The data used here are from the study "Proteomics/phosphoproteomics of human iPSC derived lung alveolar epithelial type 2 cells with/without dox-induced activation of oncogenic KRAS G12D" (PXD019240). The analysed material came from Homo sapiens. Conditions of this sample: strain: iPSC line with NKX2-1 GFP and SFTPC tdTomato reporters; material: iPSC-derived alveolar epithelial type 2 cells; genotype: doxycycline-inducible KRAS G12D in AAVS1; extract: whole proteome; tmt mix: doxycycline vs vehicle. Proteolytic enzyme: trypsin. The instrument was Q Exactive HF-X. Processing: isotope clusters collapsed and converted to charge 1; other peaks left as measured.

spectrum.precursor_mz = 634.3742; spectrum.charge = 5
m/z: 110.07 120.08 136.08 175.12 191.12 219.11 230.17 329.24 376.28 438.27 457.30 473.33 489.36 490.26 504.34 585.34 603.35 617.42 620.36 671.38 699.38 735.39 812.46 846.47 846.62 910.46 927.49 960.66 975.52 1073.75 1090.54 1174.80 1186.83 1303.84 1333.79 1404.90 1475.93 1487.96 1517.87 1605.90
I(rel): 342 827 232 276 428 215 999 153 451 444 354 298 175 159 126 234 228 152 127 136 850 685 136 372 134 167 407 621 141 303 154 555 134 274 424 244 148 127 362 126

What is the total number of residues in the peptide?
It has 20 residues.

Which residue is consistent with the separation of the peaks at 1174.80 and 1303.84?
Measured gap 129.04 versus residue mass 129.04: a match to glutamate (E).

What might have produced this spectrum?
1) [TMT6plex]-VQYDLQK[TMT6plex]ANSSATETINK[TMT6plex]LK[TMT6plex] | 99%

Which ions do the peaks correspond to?
imm(Y)	136.08
intact tag	230.17
b1	329.24
y1	376.28
b2	457.30
y2	489.36
b3	620.36
b4	735.39
y3	846.62
y4	960.66
y5	1073.75
y6	1174.80
y7	1303.84
b7	1333.79
y9	1475.93
b10	1605.90